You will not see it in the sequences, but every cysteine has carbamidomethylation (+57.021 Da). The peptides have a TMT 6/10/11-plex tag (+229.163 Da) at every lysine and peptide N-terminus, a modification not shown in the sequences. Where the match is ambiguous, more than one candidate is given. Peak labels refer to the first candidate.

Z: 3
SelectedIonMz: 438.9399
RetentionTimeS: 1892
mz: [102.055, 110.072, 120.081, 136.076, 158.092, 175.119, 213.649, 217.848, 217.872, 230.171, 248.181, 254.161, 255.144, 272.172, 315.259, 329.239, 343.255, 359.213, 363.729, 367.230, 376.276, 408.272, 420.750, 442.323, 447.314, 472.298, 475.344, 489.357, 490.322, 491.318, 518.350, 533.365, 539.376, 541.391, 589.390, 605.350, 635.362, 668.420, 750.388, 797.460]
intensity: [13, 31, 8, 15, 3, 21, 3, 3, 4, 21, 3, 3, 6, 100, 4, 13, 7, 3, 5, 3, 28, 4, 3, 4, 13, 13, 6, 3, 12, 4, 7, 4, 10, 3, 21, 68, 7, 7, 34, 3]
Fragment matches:
- y1 +K, 376.276
- y2 +A, 447.314
- y3 +A, 518.350
- b1 +V, 329.239
- b3 +PI, 539.376
- b4 +E, 668.420
- b5 +E, 797.460
- imm(E), 102.055
- tag ion, 230.171
Assignment: VPIEEAAK
Match probability: 99%
Theoretical neutral mass: 1313.7960 Da; Precursor mass error: +1.4 ppm; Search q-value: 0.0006

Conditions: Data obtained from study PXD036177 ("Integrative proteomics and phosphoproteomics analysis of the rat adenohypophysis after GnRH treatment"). The material is from Rattus norvegicus. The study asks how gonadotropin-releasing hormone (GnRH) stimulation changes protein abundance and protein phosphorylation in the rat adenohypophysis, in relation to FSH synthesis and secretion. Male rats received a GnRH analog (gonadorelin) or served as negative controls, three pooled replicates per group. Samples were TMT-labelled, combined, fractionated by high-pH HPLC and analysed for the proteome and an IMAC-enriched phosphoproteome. The sample: material: adenohypophysis; multiplexed conditions: negative control and GnRH (gonadorelin) treated. The peptides come from proteins digested with trypsin. Mass spectrometer Q Exactive HF, fragmentation HCD.